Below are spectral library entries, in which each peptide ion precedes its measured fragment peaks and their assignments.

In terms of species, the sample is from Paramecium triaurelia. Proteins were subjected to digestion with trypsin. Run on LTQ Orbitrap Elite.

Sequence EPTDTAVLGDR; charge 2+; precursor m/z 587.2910
```text
171.096   0.05
175.119   0.13 "y1"
181.097   0.13
189.087   0.05 "internal TD-CO"
193.097   0.03
199.104   0.13
209.092   0.21 "b2-H2O"
217.082   0.16 "internal TD"
221.092   0.02
227.103   0.04 "b2"
272.135   0.04 "y2-H2O"
282.138   0.05
290.146   0.05 "y2"
292.128   0.04
300.119   0.11 "internal TDT-H2O"
310.142   0.10 "b3-H2O"
314.135   0.03 "internal PTD"
318.129   0.09 "internal TDT"
330.140   0.02 "y3-NH3"
335.150   0.03
347.167   0.65 "y3"
357.200   0.02 "y7-H2O^2"
361.150   0.05
371.156   0.04
379.161   0.06
389.167   0.03 "internal TDTA"
397.172   0.02
407.160   0.06
414.711   0.05 "y8-H2O^2"
425.167   0.20 "b4-H2O"
443.221   0.04 "y4-NH3"
460.251   1.00 "y4"
465.237   0.10 "y9-H2O^2"
480.207   0.05
482.200   0.07
488.236   0.02
490.192   0.05
498.223   0.02
508.204   0.48
513.764   0.03 "y10-H2O^2"
522.770   0.24 "y10^2"
526.214   0.36 "b5-H2O"
533.236   0.05
537.265   0.06
551.244   0.04
553.225   0.02
559.320   0.78 "y5"
569.280   0.09
577.805   0.02
579.241   0.44
597.252   0.16 "b6-H2O"
630.357   0.88 "y6"
650.319   0.03
678.312   0.04
696.319   0.08 "b7-H2O"
713.394   0.03 "y7-H2O"
731.406   0.59 "y7"
828.423   0.05 "y8-H2O"
846.433   0.41 "y8"
889.443   0.02
929.470   0.07 "y9-H2O"
947.481   0.50 "y9"
976.471   0.04
1044.535   0.02 "y10"
```
Estimated confidence: 99%

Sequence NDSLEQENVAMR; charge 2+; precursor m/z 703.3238
```text
136.076   0.03
147.108   0.02
173.128   0.06
175.116   0.10 "y1"
185.054   0.03
202.083   0.12 "a2"
213.049   0.04 "b2-NH3"
224.139   0.03
230.077   0.57 "b2"
237.102   0.03
240.097   0.03
243.134   0.03 "internal LE"
252.131   0.03
258.102   0.04
268.093   0.03
282.070   0.04
286.103   0.09
289.112   0.03 "a3"
299.098   0.43 "b3-H2O"
304.113   0.04
306.159   0.11 "y2"
317.109   0.30 "b3"
326.135   0.02
330.166   0.04 "internal SLE"
367.160   0.02
377.196   0.28 "y3"
384.185   0.05
395.156   0.03
400.151   0.02
402.197   0.02 "a4"
412.182   0.20 "b4-H2O"
415.198   0.02
430.193   0.06 "b4"
445.188   0.02
449.166   0.04
476.264   0.08 "y4"
480.218   0.03 "y8-NH3^2"
483.185   0.02
488.728   0.02 "y8^2"
524.196   0.02
536.237   0.02
545.273   0.02 "y9^2"
559.236   0.07 "b5"
579.781   0.02 "y10-H2O^2"
590.308   0.25 "y5"
685.809   0.02
694.881   0.11
719.351   0.41 "y6"
816.333   0.02 "b7"
830.385   0.11 "y7-NH3"
847.410   0.70 "y7"
941.413   0.03
958.438   0.18 "y8-H2O"
976.452   1.00 "y8"
986.426   0.02
1020.478   0.02
1029.451   0.03 "b9"
1072.515   0.03 "y9-NH3"
1089.536   0.39 "y9"
1137.607   0.06
1158.553   0.04 "y10-H2O"
1176.568   0.35 "y10"
1291.594   0.02 "y11"
1301.583   0.04
```
Estimated confidence: 99%

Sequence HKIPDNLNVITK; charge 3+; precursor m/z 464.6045
```text
110.071   0.19 "imm(H)"
129.101   0.32 "y1-H2O"
130.086   0.18 "y1-NH3"
147.113   0.37 "y1"
155.093   0.02
186.124   0.14 "internal NV-CO"
200.139   0.06 "internal NL-CO"
214.119   0.24 "internal NV"
224.655   0.09
228.134   0.10 "internal NL"
230.150   0.16 "y2-H2O"
238.652   0.07 "b4^2"
248.160   0.84 "y2"
251.068   0.03
260.174   0.07
266.161   0.18 "b2"
270.654   0.03
273.163   0.11
287.160   0.09 "b5-H2O^2"
296.166   0.38 "b5^2"
308.681   0.11
314.207   0.02 "internal VIT"
321.671   0.03
327.187   0.25
330.676   0.22
335.669   0.14
344.674   0.49 "b6-NH3^2"
353.187   0.23 "b6^2"
361.242   0.52 "y3"
371.229   0.03
379.245   0.38 "b3"
387.218   0.16
392.209   0.06
395.731   0.38
401.216   0.25 "b7-NH3^2"
409.730   0.20 "b7^2"
432.087   0.05
440.236   0.07
447.202   0.06
449.725   0.07
453.254   0.04
458.254   0.30
460.312   0.37 "y4"
466.750   0.31 "b8^2"
470.297   0.03
476.254   0.04
494.272   0.05
498.764   0.05
502.287   0.07
507.278   0.15
516.285   0.24 "b9^2"
557.330   0.10 "y5-NH3"
574.356   1.00 "y5"
585.325   0.16
591.327   0.28 "b5"
687.412   0.47
697.422   0.06
705.367   0.25 "b6"
801.487   0.17 "y7"
818.450   0.04 "b7"
916.504   0.08 "y8"
932.492   0.08 "b8"
1013.553   0.05 "y9"
1031.563   0.07 "b9"
```
Estimated confidence: 99%

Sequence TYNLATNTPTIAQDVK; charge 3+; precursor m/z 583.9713
```text
101.071   0.04 "imm(Q)"
110.079   0.05
120.081   0.09
129.091   0.12
130.084   0.04 "y1-NH3"
136.076   0.15 "imm(Y)"
145.079   0.04
147.113   0.10 "y1"
159.114   0.02
171.087   0.16
173.076   0.06
175.103   0.05
181.098   0.05
185.129   0.02 "internal LA"
189.087   0.11
200.139   0.20 "internal NL-CO"
202.080   0.03
217.082   0.14
221.130   0.02
228.134   0.18 "internal NL"
234.145   0.06
237.123   1.00 "a2"
244.118   0.04
246.181   0.20 "y2"
251.103   0.02
263.070   0.14
265.118   0.24 "b2"
272.124   0.03
274.104   0.03
278.106   0.06
287.134   0.03 "internal ATN"
294.180   0.08
299.164   0.11
317.146   0.04 "internal TNT"
343.145   0.06
357.250   0.05
361.208   0.04 "y3"
376.157   0.14
379.161   0.17 "b3"
388.183   0.04 "internal ATNT"
400.220   0.05 "internal NLAT"
436.248   0.05 "y8^2"
464.253   0.04 "a4"
469.209   0.07
489.270   0.05 "y4"
492.245   0.09 "b4"
519.253   0.14
560.304   0.27 "y5"
563.286   0.08 "b5"
626.312   0.10 "internal PTIAQD"
646.317   0.06 "b6-H2O"
673.388   0.21 "y6"
774.435   0.18 "y7"
784.424   0.07
806.407   0.06
853.480   0.17 "y8-H2O"
871.488   0.62 "y8"
950.464   0.18
972.538   0.04 "y9"
1065.498   0.06
1068.566   0.08 "y10-H2O"
1169.618   0.06 "y11-H2O"
```
Estimated confidence: 99%